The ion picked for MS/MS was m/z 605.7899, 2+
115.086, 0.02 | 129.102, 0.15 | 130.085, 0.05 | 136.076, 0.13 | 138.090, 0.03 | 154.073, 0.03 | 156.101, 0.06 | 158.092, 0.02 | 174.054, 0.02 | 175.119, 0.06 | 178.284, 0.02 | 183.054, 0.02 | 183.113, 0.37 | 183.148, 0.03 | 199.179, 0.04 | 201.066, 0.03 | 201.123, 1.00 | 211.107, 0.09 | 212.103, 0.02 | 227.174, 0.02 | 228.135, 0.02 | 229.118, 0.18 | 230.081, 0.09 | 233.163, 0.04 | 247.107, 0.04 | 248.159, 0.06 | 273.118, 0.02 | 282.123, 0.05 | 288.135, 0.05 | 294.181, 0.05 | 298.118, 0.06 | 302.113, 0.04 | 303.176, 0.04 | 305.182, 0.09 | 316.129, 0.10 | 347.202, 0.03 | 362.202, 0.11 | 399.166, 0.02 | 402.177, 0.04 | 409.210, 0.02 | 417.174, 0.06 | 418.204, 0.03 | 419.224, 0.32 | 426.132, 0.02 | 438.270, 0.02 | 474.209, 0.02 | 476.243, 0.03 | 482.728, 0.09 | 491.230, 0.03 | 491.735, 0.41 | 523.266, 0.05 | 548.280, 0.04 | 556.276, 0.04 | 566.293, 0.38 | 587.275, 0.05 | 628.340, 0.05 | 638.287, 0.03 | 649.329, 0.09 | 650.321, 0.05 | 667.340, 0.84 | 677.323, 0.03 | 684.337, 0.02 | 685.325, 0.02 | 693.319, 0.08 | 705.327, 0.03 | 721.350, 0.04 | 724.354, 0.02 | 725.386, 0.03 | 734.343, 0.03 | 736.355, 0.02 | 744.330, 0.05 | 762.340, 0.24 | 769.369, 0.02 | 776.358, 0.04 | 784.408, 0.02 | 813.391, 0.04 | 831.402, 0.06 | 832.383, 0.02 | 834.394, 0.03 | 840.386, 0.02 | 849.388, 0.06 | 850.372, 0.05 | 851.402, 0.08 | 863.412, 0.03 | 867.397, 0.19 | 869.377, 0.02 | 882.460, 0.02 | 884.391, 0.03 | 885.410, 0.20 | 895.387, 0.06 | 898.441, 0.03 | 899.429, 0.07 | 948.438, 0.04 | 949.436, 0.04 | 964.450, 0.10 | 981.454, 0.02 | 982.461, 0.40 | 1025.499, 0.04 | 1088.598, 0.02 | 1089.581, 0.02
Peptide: EVPW(diox)TFGGGTK
Probability: 0.90
Modifications: dioxidation on W4 | Molecular formula: C55H79N13O18 | Theoretical neutral mass: 1209.5666 Da | Matched intensity: 60% | Cleavages seen: 8 of 10 | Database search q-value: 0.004 | Neutral mass: 1209.565 Da
Fragment annotation: {"y2": 248.159, "y3": 305.182, "y4": 362.202, "y5": 419.224, "y6": 566.293, "y7": 667.340, "y8": 885.410, "y9": 982.461, "y9(2+)": 491.735, "b2": 229.118, "y1-H2O": 129.102, "y1-NH3": 130.085, "y6-H2O": 548.280, "y7-H2O": 649.329, "y8-H2O": 867.397, "y9-H2O": 964.450, "y9-H2O(2+)": 482.728, "b2-H2O": 211.107, "a2": 201.123, "GGGT internal": 273.118, "PW(diox)-CO internal": 288.135, "PW(diox) internal": 316.129, "PW(diox)T-H2O internal": 399.166, "PW(diox)T internal": 417.174}

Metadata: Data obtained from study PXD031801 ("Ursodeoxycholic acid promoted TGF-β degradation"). Sampled organism(s): Mus musculus. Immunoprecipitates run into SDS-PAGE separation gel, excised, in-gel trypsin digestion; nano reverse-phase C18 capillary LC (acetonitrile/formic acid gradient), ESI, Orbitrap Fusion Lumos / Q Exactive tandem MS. Cleavage enzyme: trypsin. Instrument used: Orbitrap Fusion Lumos. Fragmentation used: HCD.